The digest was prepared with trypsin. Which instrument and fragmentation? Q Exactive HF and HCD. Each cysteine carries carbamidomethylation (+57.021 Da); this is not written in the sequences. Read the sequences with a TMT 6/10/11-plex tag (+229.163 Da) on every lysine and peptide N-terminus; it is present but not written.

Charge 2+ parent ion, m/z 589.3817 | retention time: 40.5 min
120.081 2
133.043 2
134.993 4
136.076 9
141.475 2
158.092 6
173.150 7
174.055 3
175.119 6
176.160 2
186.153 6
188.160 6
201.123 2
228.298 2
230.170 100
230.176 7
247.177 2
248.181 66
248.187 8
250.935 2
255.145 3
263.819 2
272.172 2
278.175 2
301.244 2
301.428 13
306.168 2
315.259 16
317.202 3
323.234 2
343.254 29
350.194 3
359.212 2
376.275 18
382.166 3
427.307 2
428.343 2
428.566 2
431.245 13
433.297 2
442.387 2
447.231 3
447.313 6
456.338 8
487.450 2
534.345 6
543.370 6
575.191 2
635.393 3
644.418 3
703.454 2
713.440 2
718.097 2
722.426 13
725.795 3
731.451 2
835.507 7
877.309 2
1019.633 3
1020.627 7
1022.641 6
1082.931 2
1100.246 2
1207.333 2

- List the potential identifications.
  LLSTSAK (99%)

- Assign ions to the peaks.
  230.17  whole tag
315.26  a1
343.25  b1
376.28  y1
428.34  a2
447.31  y2
456.34  b2
534.35  y3
543.37  b3
635.39  y4
644.42  b4
703.45  a5
713.44  b5-H2O
722.43  y5
731.45  b5
835.51  y6

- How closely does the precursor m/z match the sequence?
  Expected m/z 589.3815; deviation +0.4 ppm.